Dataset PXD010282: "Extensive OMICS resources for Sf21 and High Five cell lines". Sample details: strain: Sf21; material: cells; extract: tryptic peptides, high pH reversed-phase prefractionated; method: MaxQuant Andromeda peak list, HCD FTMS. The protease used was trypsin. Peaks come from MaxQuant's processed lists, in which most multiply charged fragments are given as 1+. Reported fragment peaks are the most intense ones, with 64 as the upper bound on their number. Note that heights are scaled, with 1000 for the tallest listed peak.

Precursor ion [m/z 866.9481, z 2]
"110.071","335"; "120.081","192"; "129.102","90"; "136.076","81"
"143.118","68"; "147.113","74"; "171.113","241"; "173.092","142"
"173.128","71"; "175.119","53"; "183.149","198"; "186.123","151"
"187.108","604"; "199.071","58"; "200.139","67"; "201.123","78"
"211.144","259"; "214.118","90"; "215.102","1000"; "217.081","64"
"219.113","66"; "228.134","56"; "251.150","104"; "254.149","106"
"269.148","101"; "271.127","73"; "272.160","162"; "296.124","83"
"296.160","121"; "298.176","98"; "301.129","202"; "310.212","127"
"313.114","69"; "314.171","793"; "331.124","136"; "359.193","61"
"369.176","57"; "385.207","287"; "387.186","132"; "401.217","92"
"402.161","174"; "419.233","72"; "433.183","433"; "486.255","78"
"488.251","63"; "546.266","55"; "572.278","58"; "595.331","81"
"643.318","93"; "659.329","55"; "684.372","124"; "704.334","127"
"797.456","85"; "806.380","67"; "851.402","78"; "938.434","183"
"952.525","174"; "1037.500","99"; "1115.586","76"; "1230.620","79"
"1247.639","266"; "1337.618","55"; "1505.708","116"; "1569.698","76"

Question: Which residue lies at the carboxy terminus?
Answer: Asparagine, written N.

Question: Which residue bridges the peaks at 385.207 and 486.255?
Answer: Measured gap 101.048 versus residue mass 101.048: a match to threonine (T).

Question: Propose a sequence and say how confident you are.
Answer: DVVATPLVSFGTIHYN (confidence 99%)

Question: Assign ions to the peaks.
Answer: b2 = 215.102; b3 = 314.171; a2 = 187.108; y3 = 433.183; imm(H) = 110.071; b4 = 385.207; y11 = 1247.639; internal PL = 211.144; internal VA = 171.113; internal HY = 301.129; internal PL-CO = 183.149; imm(F) = 120.081; y8 = 938.434; internal VAT = 272.160; internal AT = 173.092; internal PLV = 310.212; y6 = 704.334; b3-H2O = 296.160; internal VAT-H2O = 254.149; internal IH = 251.150; y9 = 1037.500; y2 = 296.124; imm(Y) = 136.076; y11-NH3 = 1230.620; b5 = 486.255; y7 = 851.402; internal VA-CO = 143.118; y4 = 546.266

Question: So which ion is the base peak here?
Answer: The annotation at m/z 215.102 is b2, which stands for the first 2 residues (DV), charge 1+.